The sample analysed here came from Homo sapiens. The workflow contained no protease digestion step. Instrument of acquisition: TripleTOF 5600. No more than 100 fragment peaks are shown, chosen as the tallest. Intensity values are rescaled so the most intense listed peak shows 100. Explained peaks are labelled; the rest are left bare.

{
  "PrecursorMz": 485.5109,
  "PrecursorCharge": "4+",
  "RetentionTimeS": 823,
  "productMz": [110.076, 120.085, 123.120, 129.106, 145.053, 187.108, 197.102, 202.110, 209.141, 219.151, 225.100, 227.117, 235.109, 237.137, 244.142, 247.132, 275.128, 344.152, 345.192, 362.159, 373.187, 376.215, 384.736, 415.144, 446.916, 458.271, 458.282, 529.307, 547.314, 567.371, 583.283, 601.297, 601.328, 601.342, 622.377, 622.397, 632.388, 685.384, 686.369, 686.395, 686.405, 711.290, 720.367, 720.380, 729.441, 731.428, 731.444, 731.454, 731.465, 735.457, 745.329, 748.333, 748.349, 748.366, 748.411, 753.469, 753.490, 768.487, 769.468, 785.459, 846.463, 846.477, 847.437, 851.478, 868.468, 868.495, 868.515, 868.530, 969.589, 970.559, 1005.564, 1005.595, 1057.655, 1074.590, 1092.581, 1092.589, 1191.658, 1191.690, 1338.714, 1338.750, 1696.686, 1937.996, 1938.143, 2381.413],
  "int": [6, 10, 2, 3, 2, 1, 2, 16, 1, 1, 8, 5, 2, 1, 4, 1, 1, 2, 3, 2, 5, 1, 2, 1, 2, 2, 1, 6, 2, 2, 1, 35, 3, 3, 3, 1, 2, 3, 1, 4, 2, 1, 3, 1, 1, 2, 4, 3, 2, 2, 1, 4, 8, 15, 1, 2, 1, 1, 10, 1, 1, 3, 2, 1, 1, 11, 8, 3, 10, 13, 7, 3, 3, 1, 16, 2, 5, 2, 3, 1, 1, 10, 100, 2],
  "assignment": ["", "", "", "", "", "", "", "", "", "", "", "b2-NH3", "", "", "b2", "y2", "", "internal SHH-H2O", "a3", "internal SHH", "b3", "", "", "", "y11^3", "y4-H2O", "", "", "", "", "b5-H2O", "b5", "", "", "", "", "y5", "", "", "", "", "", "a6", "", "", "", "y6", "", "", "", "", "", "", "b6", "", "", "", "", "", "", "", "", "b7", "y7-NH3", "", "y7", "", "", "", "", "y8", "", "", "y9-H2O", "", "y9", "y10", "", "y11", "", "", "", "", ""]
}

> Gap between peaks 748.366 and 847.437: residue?
Taking the difference yields 99.071, in agreement with valine (V), residue mass 99.068.

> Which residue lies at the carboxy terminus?
Aspartate, i.e. D.

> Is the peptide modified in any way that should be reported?
No, nothing to report.

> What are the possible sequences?
SRELDFVSHHVRTKLD, 99%

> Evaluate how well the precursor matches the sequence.
Using the theoretical m/z of 485.5091, one obtains an error of +3.8 ppm.